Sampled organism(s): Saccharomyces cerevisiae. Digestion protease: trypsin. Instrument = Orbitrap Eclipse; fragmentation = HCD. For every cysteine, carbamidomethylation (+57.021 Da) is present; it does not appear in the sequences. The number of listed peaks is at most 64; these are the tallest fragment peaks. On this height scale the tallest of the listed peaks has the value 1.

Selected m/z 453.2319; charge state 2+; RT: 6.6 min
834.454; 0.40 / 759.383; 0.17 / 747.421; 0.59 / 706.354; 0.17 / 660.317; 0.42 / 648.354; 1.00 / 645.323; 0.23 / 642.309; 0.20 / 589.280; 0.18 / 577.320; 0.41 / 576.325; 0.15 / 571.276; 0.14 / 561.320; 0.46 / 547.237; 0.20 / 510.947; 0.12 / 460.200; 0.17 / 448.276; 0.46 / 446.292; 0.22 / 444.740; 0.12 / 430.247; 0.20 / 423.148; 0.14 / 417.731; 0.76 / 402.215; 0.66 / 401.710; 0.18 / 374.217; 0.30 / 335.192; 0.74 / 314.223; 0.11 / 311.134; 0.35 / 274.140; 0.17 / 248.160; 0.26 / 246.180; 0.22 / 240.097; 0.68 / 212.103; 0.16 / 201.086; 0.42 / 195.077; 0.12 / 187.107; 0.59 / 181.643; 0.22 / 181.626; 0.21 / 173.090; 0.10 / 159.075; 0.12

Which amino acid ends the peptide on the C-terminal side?
It is lysine (K).

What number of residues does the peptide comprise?
Number of residues: 8.

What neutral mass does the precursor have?
(m/z − 1.00728) × 2 = 904.449 Da.

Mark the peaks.
240.097 (b2-H2O); 248.160 (y2); 311.134 (b3-H2O); 335.192 (y3); 448.276 (y4); 571.276 (b5); 577.320 (y5); 648.354 (y6); 759.383 (y7-NH3)

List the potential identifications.
EQAELSTK
Estimated confidence: confident
Other possibilities: none in contention

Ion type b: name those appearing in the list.
b5.